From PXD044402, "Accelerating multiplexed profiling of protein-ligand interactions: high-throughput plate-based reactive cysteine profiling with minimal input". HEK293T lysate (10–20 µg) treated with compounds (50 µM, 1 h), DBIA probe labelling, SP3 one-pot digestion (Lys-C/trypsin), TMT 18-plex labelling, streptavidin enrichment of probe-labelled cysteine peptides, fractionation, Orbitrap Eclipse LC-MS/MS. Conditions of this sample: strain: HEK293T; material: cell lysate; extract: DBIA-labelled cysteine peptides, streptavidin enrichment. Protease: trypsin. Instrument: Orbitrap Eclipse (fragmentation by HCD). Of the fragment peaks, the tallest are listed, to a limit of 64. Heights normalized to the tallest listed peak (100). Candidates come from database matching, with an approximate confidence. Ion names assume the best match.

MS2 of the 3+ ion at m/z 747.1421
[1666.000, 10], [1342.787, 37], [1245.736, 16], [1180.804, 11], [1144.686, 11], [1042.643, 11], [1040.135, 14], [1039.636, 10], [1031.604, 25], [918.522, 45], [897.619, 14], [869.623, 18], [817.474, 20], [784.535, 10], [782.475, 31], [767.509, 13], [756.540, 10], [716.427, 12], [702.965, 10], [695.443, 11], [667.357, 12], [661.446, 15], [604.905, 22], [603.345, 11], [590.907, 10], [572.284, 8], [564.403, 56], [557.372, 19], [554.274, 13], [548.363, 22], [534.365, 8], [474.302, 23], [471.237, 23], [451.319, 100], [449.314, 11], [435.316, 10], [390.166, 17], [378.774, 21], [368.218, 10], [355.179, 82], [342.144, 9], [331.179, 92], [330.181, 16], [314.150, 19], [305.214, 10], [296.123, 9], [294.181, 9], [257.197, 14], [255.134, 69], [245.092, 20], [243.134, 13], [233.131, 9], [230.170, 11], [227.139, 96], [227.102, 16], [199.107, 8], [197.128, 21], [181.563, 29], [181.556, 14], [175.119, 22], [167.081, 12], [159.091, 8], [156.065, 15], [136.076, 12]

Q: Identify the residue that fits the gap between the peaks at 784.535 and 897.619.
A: The match is leucine or isoleucine (L/I): gap 113.084, residue mass 113.084.

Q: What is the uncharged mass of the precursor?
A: M = (m/z − 1.00728) × 3 = 2238.404 Da.

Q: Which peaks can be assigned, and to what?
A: 175.119 -> y1 +R; 474.302 -> y4 +VSL; 603.345 -> y5 +E; 716.427 -> y6 +L; 817.474 -> y7 +T; 918.522 -> y8 +T; 1031.604 -> y9 +L; 1144.686 -> y10 +L; 1245.736 -> y11 +T; 1342.787 -> y12 +P; 1666.000 -> y15 +PIL; 784.535 -> b4; 897.619 -> b5 +L; 449.314 -> b5^2+; 548.363 -> b7^2+ +PT; 604.905 -> b8^2+ +L; 661.446 -> b9^2+ +L; 557.372 -> b2-17; 767.509 -> b4-17; 702.965 -> b10-18^2+; 756.540 -> a4; 869.623 -> a5; 305.214 -> cleaved tag

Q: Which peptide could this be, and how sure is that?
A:
#1 (tmtpro)-RLPILPTLLTTLEVSLR (prob. 99%)

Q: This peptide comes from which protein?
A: Nucleoporin NUP188 (NUP188, Q5SRE5), residues 1309 to 1325.

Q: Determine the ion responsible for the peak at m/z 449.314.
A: Peak at m/z 449.314, assigned b5^2+: the first 5 residues (RLPIL), charge 2+.

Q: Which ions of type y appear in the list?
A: y1, y4, y5, y6, y7, y8, y9, y10, y11, y12 and y15.

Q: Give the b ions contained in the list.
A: b4, b5, b7, b8 and b9.